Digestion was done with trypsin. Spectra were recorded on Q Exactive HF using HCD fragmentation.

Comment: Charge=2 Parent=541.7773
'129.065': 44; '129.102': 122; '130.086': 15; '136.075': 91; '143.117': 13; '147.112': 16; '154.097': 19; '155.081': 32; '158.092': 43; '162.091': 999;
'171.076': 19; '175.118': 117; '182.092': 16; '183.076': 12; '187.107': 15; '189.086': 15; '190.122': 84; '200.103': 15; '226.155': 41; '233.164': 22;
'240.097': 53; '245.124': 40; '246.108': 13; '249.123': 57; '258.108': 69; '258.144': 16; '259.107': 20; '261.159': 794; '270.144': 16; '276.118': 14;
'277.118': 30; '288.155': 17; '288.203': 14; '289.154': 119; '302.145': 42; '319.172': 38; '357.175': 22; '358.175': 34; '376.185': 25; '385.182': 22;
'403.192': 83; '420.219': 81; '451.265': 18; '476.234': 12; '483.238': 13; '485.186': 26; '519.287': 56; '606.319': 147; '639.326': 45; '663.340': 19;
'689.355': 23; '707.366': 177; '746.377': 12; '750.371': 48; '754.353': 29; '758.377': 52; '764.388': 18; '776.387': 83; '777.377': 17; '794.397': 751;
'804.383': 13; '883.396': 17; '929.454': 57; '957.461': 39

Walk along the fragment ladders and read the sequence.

Precursor record: m/z 541.7773 | charge 2+ | neutral mass 1081.540 Da.

y ladder as read from the C-terminus, with water plus a proton (19.018) as the base:
y1 175.118: +156.100 = R
y3 319.172: +144.054 = possibly G + S (order not shown)
y4 420.219: +101.047 = T
y5 519.287: +99.068 = V
y6 606.319: +87.032 = S
y7 707.366: +101.047 = T
y8 794.397: +87.031 = S
y9 957.461: +163.064 = Y
Gap from the last y ion to MH+: 125.09 = V with the terminal +26.02

The b-ion series, read from the N-terminus, with a start of 1.007 (one proton):
b? 289.154: +288.147 = a gap, left open
b? 376.185: +87.031 = S
b? 663.340: +287.155 = possibly M + R (order not shown)
b? 764.388: +101.048 = T
Gap from the last b ion to MH+ - H2O: 300.15 = a gap, left open

These steps get as far as [+26.0157]-VYSTSVT[144.054 Da]R, leaving the gaps open.

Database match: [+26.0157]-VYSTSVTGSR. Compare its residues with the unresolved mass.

GS weighs 144.053, for the gap of 144.054.
Calculated mass 1081.540 Da; observed 1081.540 Da.

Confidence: 85%
What each peak is: Y immonium at 136.075; y1-NH3 at 158.092; int. ST-H2O at 171.076; y1 at 175.118; int. SV at 187.107; int. ST at 189.086; y2-NH3 at 245.124; int. TGS at 246.108; int. STS-H2O at 258.108; int. VTG at 258.144; a2 at 261.159; int. TSV-H2O at 270.144; int. STS at 276.118; int. TSV at 288.155; b2 at 289.154; y3-NH3 at 302.145; y3 at 319.172; b3-H2O at 358.175; b3 at 376.185; y4-NH3 at 403.192; y4 at 420.219; y5 at 519.287; y6 at 606.319; b6 at 663.340; y7-H2O at 689.355; y7 at 707.366; b7-H2O at 746.377; b7 at 764.388; y8-H2O at 776.387; y8-NH3 at 777.377; y8 at 794.397; y9 at 957.461